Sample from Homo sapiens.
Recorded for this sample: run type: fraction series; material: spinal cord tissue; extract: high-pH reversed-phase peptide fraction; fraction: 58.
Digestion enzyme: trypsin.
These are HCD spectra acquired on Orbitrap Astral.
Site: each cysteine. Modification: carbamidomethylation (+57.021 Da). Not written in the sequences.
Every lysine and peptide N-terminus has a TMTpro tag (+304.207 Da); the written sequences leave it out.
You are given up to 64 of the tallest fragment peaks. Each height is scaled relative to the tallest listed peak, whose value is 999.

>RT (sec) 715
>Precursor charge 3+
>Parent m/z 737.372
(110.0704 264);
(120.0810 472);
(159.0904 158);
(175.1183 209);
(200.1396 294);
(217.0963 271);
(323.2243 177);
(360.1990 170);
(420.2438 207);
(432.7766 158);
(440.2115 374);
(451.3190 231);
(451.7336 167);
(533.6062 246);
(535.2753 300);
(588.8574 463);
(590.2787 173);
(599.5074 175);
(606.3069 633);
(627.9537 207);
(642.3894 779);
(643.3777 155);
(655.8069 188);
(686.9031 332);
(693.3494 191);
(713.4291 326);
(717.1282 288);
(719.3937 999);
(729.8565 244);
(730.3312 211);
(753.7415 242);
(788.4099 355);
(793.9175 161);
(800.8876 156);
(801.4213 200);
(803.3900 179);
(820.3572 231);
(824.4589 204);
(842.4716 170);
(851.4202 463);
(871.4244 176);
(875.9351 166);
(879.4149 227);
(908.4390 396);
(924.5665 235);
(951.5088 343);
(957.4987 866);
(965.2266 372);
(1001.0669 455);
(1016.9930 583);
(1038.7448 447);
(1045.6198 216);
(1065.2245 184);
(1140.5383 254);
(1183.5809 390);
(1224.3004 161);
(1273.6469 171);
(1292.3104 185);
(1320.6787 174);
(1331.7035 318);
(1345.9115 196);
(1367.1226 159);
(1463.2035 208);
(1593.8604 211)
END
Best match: DDALCFNIDEAPGTVLR (confident, 99%)
Mods: only the fixed ones | Chemical formula: C89[13C]7H153N23[15N]2O32S | Calculated mass: 2209.1010 Da | Bonds covered: 11 of 16 | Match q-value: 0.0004 | From protein: Inter-alpha-trypsin inhibitor heavy chain H3 (ITIH3, Q06033) | Species: Homo sapiens | Precursor neutral mass: 2209.094 Da
Ion assignments: 120.0810 (Imm-F), 175.1183 (y1), 420.2438 (b1), 535.2753 (b2), 606.3069 (b3), 642.3894 (y6), 713.4291 (y7), 719.3937 (b4), 793.9175 (y14-H2O++), 824.4589 (y8-H2O), 842.4716 (y8), 851.4202 (a5), 879.4149 (b5), 957.4987 (y9), 1140.5383 (b7), 1331.7035 (y12)